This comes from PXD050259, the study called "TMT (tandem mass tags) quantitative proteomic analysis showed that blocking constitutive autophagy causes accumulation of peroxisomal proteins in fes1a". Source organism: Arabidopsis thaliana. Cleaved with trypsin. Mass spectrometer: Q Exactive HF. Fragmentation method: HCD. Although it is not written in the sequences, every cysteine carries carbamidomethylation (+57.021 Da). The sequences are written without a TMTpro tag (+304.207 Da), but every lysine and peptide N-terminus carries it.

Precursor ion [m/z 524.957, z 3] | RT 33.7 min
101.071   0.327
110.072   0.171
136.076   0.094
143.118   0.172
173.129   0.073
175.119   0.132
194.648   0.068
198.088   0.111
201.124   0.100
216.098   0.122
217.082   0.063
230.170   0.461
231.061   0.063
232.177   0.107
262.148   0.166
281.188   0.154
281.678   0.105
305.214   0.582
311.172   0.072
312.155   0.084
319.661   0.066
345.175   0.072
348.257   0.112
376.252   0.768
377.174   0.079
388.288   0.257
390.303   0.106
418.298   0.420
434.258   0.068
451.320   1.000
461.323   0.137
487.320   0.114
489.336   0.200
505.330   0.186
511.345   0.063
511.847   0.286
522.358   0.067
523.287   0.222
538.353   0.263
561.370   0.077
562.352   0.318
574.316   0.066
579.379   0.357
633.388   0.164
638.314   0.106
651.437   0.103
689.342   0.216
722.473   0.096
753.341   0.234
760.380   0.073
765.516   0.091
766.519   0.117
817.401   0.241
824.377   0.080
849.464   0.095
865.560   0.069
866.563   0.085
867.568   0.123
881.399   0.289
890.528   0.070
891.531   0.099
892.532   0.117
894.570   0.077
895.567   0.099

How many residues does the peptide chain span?
A total of 9 residues.

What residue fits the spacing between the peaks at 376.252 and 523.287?
The interval measures 147.035 and matches methionine (M) with oxidation, residue mass 147.035.

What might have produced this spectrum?
AM(+15.99)DDAGLQK (99%)

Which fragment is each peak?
{"101.071": "imm(Q)", "281.678": "y2-NH3++", "305.214": "intact tag", "348.257": "a1+", "376.252": "b1+", "451.320": "y1+", "523.287": "b2+", "561.370": "y2-H2O+", "562.352": "y2-NH3+", "574.316": "b3-CH4SO+", "579.379": "y2+", "638.314": "b3+", "689.342": "b4-CH4SO+", "753.341": "b4+", "760.380": "b5-CH4SO+", "817.401": "b6-CH4SO+", "824.377": "b5+", "881.399": "b6+"}

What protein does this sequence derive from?
Heat shock 70 kDa protein BIP1 (BIP1, Q9LKR3), residues 351 to 359 (shared; other genes: 4).

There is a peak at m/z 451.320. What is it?
Peak m/z 451.320 -> y1+: the last residue (K), charge 1+.

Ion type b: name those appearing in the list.
b1, b2, b3, b4, b5 and b6.